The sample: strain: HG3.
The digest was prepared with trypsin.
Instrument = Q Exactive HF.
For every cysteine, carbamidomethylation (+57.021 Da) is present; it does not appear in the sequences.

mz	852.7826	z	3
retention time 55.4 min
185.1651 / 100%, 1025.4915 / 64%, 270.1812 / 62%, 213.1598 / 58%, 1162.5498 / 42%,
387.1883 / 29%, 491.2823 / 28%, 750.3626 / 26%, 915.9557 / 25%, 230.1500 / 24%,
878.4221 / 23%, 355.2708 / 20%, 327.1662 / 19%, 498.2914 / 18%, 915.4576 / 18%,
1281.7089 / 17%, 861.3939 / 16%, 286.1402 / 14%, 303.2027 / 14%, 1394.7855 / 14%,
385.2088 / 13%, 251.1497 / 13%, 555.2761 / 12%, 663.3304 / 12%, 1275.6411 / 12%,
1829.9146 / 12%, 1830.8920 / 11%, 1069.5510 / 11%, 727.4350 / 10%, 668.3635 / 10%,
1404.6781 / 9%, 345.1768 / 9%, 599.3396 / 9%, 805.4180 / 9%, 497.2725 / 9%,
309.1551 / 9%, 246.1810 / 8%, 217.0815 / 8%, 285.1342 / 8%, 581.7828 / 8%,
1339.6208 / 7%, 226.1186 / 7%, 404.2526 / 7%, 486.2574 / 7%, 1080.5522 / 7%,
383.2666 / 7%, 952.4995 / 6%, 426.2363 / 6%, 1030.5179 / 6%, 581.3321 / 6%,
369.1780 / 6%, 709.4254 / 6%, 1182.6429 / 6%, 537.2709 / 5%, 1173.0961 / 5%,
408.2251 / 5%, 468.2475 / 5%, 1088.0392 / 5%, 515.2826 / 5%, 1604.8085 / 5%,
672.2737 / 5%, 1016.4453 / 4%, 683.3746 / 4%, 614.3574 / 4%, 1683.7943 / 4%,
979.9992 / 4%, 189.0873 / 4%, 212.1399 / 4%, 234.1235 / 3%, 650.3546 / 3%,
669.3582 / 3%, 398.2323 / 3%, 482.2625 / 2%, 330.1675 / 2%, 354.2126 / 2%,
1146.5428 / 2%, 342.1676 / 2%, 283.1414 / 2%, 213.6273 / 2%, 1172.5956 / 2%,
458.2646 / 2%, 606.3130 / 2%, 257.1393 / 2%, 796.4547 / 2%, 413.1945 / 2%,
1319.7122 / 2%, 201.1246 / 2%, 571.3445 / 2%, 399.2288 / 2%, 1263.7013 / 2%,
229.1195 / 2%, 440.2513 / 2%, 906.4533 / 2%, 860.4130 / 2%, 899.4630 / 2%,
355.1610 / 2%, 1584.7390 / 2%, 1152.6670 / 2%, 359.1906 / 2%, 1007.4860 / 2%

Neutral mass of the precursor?
The calculation (m/z − 1.00728) × 3 returns 2555.326 Da.

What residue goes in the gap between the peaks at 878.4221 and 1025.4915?
A difference of 147.0694 is observed; it matches phenylalanine (F), residue mass 147.0684.

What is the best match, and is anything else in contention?
IVGLDTKPGATVEIHFQSGDSTGVK
Assignment confidence: high
Close rivals: -

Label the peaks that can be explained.
246.18 y2
303.20 y3
404.25 y4
491.28 y5
606.31 y6
663.33 y7
750.36 y8
878.42 y9
1025.49 y10
1162.55 y11
581.78 y11(2+)
1275.64 y12
1404.68 y13
1604.81 y15
1829.91 y18
915.46 y18(2+)
1172.60 y23(2+)
213.16 b2
270.18 b3
383.27 b4
498.29 b5
599.34 b6
727.44 b7
1152.67 b12
1281.71 b13
1394.79 b14
860.41 y9-H2O
861.39 y9-NH3
1007.49 y10-H2O
906.45 y18-H2O(2+)
581.33 b6-H2O
709.43 b7-H2O
1263.70 b13-H2O
185.17 a2
355.27 a4
571.34 a6
189.09 ST internal
201.12 TV internal
212.14 TK-H2O internal
217.08 DT internal
226.12 PGA internal
229.12 LD internal
230.15 TK internal
251.15 IH internal
257.14 HF-CO internal
285.13 HF internal
286.14 GLD internal
327.17 PGAT internal
330.17 LDT internal
345.18 DTK internal
354.21 KPGA internal
385.21 VGLD internal
387.19 GLDT internal
413.19 HFQ internal
426.24 PGATV internal
458.26 LDTK internal
555.28 PGATVE internal
915.96 y18(2+)+i
1173.10 y23(2+)+i